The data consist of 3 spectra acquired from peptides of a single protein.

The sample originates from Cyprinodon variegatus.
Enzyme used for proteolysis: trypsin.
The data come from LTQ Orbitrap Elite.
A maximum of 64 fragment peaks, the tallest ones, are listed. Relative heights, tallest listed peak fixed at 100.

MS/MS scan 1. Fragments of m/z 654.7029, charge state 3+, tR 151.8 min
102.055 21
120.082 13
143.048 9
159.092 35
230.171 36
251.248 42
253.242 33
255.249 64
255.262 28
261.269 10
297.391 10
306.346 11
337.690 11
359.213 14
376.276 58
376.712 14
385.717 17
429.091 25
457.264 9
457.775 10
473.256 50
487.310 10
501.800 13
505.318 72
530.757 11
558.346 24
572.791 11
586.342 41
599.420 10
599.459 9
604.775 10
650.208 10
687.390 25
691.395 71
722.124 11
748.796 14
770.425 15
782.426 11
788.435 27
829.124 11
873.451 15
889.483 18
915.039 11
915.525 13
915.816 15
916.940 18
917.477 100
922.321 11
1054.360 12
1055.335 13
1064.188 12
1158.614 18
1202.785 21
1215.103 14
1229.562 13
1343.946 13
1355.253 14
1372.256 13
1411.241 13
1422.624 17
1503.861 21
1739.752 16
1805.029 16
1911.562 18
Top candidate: (tmt)-ENLTTELQLWEK(tmt)
Probability: 0.99
Ion assignments: 102.055 is imm. E, 159.092 is imm. W, 230.171 is tag ion, 337.690 is y3-NH3++, 359.213 is b1, 376.276 is y1, 473.256 is b2, 487.310 is y2-H2O, 505.318 is y2, 558.346 is a3, 586.342 is b3, 687.390 is b4, 691.395 is y3, 770.425 is b5-H2O, 788.435 is b5, 889.483 is a6, 917.477 is b6, 1158.614 is b8

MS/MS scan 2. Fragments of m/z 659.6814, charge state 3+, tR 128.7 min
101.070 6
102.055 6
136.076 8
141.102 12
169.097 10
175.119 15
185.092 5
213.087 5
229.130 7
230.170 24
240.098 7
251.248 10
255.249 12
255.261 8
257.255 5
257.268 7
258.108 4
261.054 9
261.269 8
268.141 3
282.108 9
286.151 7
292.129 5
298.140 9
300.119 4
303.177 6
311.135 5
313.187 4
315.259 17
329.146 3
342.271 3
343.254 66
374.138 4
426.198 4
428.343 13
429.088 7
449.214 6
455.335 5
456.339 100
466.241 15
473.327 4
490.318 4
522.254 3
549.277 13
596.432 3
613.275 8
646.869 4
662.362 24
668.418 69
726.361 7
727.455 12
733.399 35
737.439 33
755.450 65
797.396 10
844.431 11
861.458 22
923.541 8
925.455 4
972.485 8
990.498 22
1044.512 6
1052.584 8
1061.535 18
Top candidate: (tmt)-LIPDSPAEQALM(ox)YQR
Probability: 0.99
Ion assignments: 101.070 is imm. Q, 102.055 is imm. E, 136.076 is imm. Y, 141.102 is int(PA-CO), 169.097 is int(PA), 175.119 is y1, 185.092 is int(SP), 213.087 is int(PD), 230.170 is tag ion, 240.098 is int(EQ-H2O), 258.108 is int(EQ), 282.108 is int(PDS-H2O), 286.151 is y2-NH3, 292.129 is int(YQ), 298.140 is int(PAE), 300.119 is int(PDS), 303.177 is y2, 311.135 is int(AEQ-H2O), 313.187 is int(QAL), 315.259 is a1, 329.146 is int(AEQ), 343.254 is b1, 426.198 is int(PAEQ), 428.343 is a2, 449.214 is y3-NH3, 456.339 is b2, 466.241 is y3, 549.277 is y4-CH4SO, 613.275 is y4, 662.362 is y5-CH4SO, 668.418 is b4, 726.361 is y5, 727.455 is a5, 733.399 is y6-CH4SO, 737.439 is b5-H2O, 755.450 is b5, 797.396 is y6, 861.458 is y7-CH4SO, 923.541 is b7, 925.455 is y7, 990.498 is y8-CH4SO, 1052.584 is b8, 1061.535 is y9-CH4SO

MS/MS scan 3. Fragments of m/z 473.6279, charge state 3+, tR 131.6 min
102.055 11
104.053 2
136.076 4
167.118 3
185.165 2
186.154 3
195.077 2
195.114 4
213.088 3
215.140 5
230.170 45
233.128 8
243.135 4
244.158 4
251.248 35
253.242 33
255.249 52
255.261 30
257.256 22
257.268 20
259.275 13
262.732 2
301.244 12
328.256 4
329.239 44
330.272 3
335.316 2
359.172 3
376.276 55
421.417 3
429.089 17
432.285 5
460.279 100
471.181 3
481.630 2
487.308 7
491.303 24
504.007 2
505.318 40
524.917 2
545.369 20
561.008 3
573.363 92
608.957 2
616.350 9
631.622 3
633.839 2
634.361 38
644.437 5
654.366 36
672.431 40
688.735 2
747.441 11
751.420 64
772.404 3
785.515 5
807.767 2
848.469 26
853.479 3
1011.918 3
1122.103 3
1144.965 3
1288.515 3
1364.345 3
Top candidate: (tmt)-VMIVLEEK(tmt)
Probability: 0.99
Ion assignments: 102.055 is imm. E, 104.053 is imm. M, 215.140 is int(LE-CO), 230.170 is tag ion, 243.135 is int(LE), 244.158 is y2-H2O++, 301.244 is a1, 329.239 is b1, 376.276 is y1, 432.285 is a2, 460.279 is b2, 487.308 is y2-H2O, 505.318 is y2, 545.369 is a3, 573.363 is b3, 616.350 is y3-H2O, 634.361 is y3, 644.437 is a4, 672.431 is b4, 747.441 is y4, 785.515 is b5

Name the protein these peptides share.
Glutathione S-transferase rho (A0A3Q2E7S7).

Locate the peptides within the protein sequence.
VMIVLEEK (19-26), LIPDSPAEQALMYQR (88-102), ENLTTELQLWEK (138-149).

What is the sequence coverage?
16% of the protein: 35 of 225 residues.